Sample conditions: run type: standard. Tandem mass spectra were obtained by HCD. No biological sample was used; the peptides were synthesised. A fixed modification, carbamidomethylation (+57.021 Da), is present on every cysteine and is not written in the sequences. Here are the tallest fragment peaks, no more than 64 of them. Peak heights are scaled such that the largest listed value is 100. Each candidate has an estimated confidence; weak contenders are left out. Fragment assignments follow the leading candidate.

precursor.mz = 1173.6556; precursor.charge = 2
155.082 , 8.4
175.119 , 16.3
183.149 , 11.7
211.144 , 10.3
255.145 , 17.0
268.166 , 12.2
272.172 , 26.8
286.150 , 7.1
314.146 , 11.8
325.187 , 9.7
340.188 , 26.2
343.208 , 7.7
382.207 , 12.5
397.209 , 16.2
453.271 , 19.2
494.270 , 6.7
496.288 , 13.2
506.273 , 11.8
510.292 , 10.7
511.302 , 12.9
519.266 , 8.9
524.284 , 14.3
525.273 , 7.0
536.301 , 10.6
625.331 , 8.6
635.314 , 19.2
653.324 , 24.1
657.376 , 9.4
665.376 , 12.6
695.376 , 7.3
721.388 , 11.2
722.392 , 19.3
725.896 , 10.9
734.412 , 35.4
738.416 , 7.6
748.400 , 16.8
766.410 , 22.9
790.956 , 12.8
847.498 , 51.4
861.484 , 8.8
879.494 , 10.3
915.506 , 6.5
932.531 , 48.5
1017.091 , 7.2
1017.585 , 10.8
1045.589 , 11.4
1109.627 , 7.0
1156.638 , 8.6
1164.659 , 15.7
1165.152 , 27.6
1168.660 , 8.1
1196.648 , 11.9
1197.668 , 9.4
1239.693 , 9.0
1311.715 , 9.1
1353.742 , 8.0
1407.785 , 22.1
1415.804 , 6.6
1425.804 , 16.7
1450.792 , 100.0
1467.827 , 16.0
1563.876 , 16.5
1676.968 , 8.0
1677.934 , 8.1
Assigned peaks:
175.119,y(1)
272.172,y(2)
343.208,y(3)
511.302,y(5)
665.376,y(7)
722.392,y(8)
932.531,y(10)
657.376,y(14) 2+
1467.827,y(16)
734.412,y(16) 2+
790.956,y(17) 2+
847.498,y(18) 2+
1017.091,y(21) 2+
1045.589,y(22) 2+
1109.627,y(24) 2+
314.146,b(5)
524.284,b(7)
653.324,b(8)
766.410,b(9)
879.494,b(10)
255.145,y(2)-NH3
494.270,y(5)-NH3
915.506,y(10)-NH3
1239.693,y(13)-NH3
1353.742,y(15)-NH3
1450.792,y(16)-NH3
725.896,y(16)-NH3 2+
1563.876,y(17)-NH3
1676.968,y(18)-NH3
506.273,b(7)-H2O
635.314,b(8)-H2O
748.400,b(9)-H2O
861.484,b(10)-H2O
286.150,a(5)
496.288,a(7)
625.331,a(8)
738.416,a(9)
1164.659,parent-H2O 2+
1165.152,parent-NH3 2+
155.082,int(GP)
183.149,int(PL-CO)
211.144,int(PL)
268.166,int(GPL)
325.187,int(LPGG)
340.188,int(PLE)
397.209,int(GPLE)
453.271,int(PLEL)
1017.585,y(21) 2+ 13C
ID: AGGAGPLELLPGGPARPLGPGPAAPR
Match probability: 99%
Alternative assignments: none close
Mods: none
Chemical formula: C105H172N32O29
Calculated mass: 2345.2968 Da
Mass error: -0.1 ppm
Order taken from the database: A1-G2, G3-A4, P6-L7, P11-G12, G13-R16, P17-L18, P20-G21, P22-A23